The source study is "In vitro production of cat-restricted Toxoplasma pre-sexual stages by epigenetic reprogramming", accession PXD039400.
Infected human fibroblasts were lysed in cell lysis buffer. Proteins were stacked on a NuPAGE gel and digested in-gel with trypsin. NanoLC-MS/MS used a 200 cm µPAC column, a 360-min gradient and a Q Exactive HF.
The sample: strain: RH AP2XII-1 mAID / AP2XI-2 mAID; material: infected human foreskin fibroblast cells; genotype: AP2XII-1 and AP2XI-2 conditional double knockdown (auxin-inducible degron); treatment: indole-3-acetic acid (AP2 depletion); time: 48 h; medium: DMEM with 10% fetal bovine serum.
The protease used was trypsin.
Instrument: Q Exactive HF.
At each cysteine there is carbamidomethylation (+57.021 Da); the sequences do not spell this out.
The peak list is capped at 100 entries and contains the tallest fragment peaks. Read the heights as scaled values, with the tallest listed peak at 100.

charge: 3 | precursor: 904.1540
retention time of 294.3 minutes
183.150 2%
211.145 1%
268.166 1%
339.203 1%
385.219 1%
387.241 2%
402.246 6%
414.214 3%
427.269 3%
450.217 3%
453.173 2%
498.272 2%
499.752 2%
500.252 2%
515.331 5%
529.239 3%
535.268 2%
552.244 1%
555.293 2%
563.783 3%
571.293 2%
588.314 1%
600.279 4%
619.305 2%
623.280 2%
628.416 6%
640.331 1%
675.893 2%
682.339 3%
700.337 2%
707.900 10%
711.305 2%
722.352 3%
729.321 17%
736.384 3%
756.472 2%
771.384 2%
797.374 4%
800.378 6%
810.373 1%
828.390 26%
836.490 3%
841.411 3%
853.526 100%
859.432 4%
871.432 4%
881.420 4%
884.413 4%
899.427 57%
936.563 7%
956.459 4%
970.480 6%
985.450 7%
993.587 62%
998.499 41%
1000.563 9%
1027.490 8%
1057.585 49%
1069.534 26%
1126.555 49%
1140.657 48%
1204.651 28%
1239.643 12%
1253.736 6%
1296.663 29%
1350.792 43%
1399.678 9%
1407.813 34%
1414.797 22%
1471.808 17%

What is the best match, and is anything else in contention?
YLHDAEVAVAGLGPLFGM[+15.9949]PQLINLR
ID confidence: near certain, 99%

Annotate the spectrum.
* 183.150 = int. PL-CO
* 211.145 = int. PL
* 268.166 = int. LGP
* 339.203 = int. PQL
* 385.219 = y3-NH3
* 402.246 = y3
* 414.214 = b3
* 427.269 = y7(2+)
* 450.217 = b8(2+)
* 453.173 = int. HDAE
* 499.752 = b9(2+)
* 500.252 = b9(2+) isotope
* 515.331 = y4
* 529.239 = b4
* 535.268 = b10(2+)
* 563.783 = b11(2+)
* 600.279 = b5
* 628.416 = y5
* 707.900 = y12(2+)
* 711.305 = b6-H2O
* 729.321 = b6
* 756.472 = y6
* 810.373 = b7-H2O
* 828.390 = b7
* 853.526 = y7
* 871.432 = a8
* 881.420 = b8-H2O
* 899.427 = b8
* 936.563 = y8-CH4SO
* 993.587 = y9-CH4SO
* 998.499 = b9
* 1000.563 = y8
* 1057.585 = y9
* 1069.534 = b10
* 1126.555 = b11
* 1140.657 = y10-CH4SO
* 1204.651 = y10
* 1239.643 = b12
* 1253.736 = y11-CH4SO
* 1296.663 = b13
* 1350.792 = y12-CH4SO
* 1407.813 = y13-CH4SO
* 1414.797 = y12
* 1471.808 = y13

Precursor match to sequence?
The theoretical m/z is 904.1510, which gives an error of +3.3 ppm.

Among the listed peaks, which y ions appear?
y3, y4, y5, y6, y7, y8, y9, y10, y12 and y13.

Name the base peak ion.
m/z 853.526 is identified as y7, representing the last 7 residues (PQLINLR), charge 1+.

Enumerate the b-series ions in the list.
b3, b4, b5, b6, b7, b8, b9, b10, b11, b12 and b13.